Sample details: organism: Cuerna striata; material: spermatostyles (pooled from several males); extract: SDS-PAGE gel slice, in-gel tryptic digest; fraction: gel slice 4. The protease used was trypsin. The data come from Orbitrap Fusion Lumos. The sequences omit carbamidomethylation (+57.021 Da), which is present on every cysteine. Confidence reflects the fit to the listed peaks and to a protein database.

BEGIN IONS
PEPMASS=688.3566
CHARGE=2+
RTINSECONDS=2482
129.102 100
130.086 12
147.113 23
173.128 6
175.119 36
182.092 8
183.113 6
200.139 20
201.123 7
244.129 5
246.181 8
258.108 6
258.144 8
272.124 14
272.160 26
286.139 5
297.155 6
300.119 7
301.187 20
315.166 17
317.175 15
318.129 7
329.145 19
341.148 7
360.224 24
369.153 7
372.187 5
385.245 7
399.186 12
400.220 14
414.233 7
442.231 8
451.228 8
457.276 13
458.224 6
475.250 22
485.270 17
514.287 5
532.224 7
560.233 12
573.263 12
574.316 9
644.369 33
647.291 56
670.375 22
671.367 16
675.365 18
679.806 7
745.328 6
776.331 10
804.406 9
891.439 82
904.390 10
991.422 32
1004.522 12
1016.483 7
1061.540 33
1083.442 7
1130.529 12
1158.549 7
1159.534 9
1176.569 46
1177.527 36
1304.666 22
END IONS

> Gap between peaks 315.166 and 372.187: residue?
gap=57.021; residue=glycine (G); residue mass=57.021

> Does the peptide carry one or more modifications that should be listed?
No, nothing to report.

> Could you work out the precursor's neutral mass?
(m/z − 1.00728) × 2 = 1374.699 Da.

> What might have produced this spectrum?
1) AKDGISETVDNVK: very strong

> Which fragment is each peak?
147.113 y(1), 246.181 y(2), 360.224 y(3), 475.250 y(4), 574.316 y(5), 675.365 y(6), 804.406 y(7), 891.439 y(8), 1004.522 y(9), 1061.540 y(10), 1176.569 y(11), 1304.666 y(12), 200.139 b(2), 315.166 b(3), 372.187 b(4), 485.270 b(5), 1016.483 b(10), 1130.529 b(11), 129.102 y(1)-H2O, 130.086 y(1)-NH3, 458.224 y(4)-NH3, 1159.534 y(11)-NH3, 183.113 b(2)-NH3, 297.155 b(3)-H2O, 442.231 b(9)-H2O++, 457.276 a(5), 173.128 internal IS-CO, 201.123 internal IS, 244.129 internal KD, 258.144 internal GIS, 286.139 internal DGI, 300.119 internal SET-H2O, 318.129 internal SET, 329.145 internal VDN, 414.233 internal KDGI

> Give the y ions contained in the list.
y1, y2, y3, y4, y5, y6, y7, y8, y9, y10, y11 and y12.

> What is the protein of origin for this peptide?
Uncharacterized protein (g.12299, A0A1B6F4S4, Cuerna arida), residues 19 to 31.

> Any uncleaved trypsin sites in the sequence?
1 left uncut: after K2.